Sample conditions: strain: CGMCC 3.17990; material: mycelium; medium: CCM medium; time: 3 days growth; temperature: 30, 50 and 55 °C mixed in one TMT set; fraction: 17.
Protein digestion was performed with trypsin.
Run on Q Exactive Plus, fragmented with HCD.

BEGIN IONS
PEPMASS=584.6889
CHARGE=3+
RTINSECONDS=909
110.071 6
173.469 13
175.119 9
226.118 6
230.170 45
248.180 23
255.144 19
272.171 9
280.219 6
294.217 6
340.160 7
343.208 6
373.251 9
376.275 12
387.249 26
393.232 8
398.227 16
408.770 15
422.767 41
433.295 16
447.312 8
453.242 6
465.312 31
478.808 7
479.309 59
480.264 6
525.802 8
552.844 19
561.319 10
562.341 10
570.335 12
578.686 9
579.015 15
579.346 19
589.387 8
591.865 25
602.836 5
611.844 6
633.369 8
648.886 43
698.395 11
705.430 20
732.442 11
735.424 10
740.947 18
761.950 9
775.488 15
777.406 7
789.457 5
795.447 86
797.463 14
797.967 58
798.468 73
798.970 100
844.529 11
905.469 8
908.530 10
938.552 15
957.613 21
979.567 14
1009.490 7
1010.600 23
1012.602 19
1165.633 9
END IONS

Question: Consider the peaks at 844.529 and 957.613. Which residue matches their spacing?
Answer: It works out to 113.084, which fits leucine or isoleucine (L/I) (residue mass 113.084).

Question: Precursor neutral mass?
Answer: Evaluating 3 × (m/z − 1.00728) gives 1751.045 Da.

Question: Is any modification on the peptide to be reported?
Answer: Yes. The peptide carries the following: a TMT 6/10/11-plex tag on the N-terminus and a TMT 6/10/11-plex tag on K1.

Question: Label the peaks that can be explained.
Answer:
m/z 175.12: y1 +R
m/z 272.17: y2 +P
m/z 343.21: y3 +A
m/z 570.34: y5 +NL
m/z 698.40: y6 +Q
m/z 795.45: y7 +P
m/z 398.23: y7++
m/z 908.53: y8 +L
m/z 979.57: y9 +A
m/z 1165.63: y11 +GE
m/z 294.22: b1++ +[TMT6plex]-K[TMT6plex]
m/z 387.25: b3++ +GE
m/z 844.53: b4 +A
m/z 422.77: b4++
m/z 957.61: b5 +L
m/z 479.31: b5++
m/z 591.87: b7++ +PQ
m/z 648.89: b8++ +N
m/z 705.43: b9++ +L
m/z 740.95: b10++ +A
m/z 255.14: y2-NH3
m/z 578.69: parent-H2O+++
m/z 579.02: parent-NH3+++
m/z 226.12: int(PQ)
m/z 340.16: int(PQN)
m/z 453.24: int(LPQN)
m/z 230.17: intact tag
m/z 579.35: parent-NH3+++ iso1

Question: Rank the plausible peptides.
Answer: [TMT6plex]-K[TMT6plex]GEALPQNLAPR
Reliability: 99%

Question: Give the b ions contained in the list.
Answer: b1, b3, b4, b5, b7, b8, b9 and b10.

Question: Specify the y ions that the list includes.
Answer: y1, y2, y3, y5, y6, y7, y8, y9 and y11.

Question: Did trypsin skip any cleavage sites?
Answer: 1, after K1.